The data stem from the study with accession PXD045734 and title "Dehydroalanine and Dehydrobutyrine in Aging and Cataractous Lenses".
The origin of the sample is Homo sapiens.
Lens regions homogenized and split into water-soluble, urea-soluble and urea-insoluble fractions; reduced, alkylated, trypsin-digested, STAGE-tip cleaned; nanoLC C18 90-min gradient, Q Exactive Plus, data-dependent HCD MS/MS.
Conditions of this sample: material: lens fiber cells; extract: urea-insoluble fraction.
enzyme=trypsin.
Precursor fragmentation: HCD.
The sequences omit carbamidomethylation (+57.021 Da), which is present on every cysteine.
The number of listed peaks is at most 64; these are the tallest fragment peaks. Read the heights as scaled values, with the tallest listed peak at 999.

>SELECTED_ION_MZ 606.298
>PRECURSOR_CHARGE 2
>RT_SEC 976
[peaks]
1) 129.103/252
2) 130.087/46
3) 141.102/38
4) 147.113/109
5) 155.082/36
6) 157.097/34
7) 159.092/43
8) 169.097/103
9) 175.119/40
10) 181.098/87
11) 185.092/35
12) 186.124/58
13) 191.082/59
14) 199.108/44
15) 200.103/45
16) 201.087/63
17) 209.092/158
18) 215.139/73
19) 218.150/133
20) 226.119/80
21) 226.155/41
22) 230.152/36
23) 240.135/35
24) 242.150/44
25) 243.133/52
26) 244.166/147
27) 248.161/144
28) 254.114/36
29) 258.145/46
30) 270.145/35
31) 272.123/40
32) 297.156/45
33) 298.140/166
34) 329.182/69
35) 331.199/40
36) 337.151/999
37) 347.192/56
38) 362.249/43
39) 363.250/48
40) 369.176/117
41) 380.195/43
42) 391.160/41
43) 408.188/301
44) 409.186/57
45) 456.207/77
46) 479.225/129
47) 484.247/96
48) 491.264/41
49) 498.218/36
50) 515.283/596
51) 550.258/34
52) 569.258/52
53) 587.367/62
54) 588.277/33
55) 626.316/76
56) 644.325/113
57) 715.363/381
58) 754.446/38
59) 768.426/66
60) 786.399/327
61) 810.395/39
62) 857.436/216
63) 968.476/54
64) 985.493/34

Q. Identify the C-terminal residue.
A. K (lysine).

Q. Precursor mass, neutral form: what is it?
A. It comes to 1210.581 Da, via (m/z − 1.00728) × 2.

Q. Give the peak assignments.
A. 147.113 (y1), 218.150 (y2), 347.192 (y3), 515.283 (y5), 644.325 (y6), 715.363 (y7), 786.399 (y8), 857.436 (y9), 985.493 (y10), 129.103 (y1-H2O), 130.087 (y1-NH3), 329.182 (y3-H2O), 626.316 (y6-H2O), 968.476 (y10-NH3), 484.247 (y10-H2O++), 209.092 (b2-H2O), 337.151 (b3-H2O), 408.188 (b4-H2O), 479.225 (b5-H2O), 550.258 (b6-H2O), 199.108 (a2), 141.102 (PA-CO internal), 169.097 (PA internal), 200.103 (QA internal), 201.087 (AE internal), 226.119 (PQ internal), 254.114 (AAE-H2O internal), 272.123 (AAE internal), 297.156 (PQA internal), 298.140 (AEP internal), 369.176 (AAEP internal)

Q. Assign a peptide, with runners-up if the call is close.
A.
#1 EPQAAAEPAEAK (0.99)

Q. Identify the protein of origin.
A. Brain acid soluble protein 1 (BASP1, P80723), residues 41 to 52.

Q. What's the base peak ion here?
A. The peak at m/z 337.151 belongs to b3-H2O, i.e. the first 3 residues (EPQ), charge 1+ after loss of water.

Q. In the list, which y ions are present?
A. y1, y2, y3, y5, y6, y7, y8, y9 and y10.